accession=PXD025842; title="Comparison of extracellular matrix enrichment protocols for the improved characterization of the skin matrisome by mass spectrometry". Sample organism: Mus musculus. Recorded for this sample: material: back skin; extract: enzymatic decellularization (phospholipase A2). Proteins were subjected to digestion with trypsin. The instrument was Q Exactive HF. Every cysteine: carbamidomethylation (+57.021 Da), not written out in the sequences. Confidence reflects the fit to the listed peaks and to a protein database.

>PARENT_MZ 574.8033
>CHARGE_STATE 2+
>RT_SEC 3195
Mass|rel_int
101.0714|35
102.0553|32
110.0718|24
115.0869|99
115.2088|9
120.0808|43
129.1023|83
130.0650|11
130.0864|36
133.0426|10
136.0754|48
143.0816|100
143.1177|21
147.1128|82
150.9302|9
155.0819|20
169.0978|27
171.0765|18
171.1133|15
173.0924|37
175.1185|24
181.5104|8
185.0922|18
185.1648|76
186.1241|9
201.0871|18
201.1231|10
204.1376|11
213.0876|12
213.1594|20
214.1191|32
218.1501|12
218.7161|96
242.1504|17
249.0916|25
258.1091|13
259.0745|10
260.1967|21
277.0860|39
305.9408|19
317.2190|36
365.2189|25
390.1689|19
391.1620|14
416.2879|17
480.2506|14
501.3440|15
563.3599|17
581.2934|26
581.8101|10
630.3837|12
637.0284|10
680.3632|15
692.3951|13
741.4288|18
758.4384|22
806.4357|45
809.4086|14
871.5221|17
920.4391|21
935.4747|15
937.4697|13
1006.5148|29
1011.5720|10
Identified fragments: 147.1128 is y1 | 260.1967 is y2 | 317.2190 is y3 | 416.2879 is y4 | 563.3599 is y5 | 692.3951 is y6 | 806.4357 is y7 | 935.4747 is y8 | 1006.5148 is y9 | 143.0816 is b2 | 214.1191 is b3 | 129.1023 is y1-H2O | 130.0864 is y1-NH3 | 115.0869 is a2 | 186.1241 is a3 | 391.1620 is int(NEF) | 102.0553 is E immonium | 120.0808 is F immonium
ID: AAAENEFVGLK
Match probability: 0.99
Chemical formula: C51H81N13O17
Error: +4.1 ppm
Protein match: Keratin, type II cytoskeletal 75 (Krt75, Q8BGZ7)
Position in protein: 248-258
Precursor neutral mass: 1147.592 Da
Order not fixed by the main ion series: none
Probable second peptide in the scan: LVQEVTDFAK (2+), giving 213.1594 is b2 | 218.1501 is y2 | 365.2189 is y3 | 581.2934 is y5 | 680.3632 is y6 | 809.4086 is y7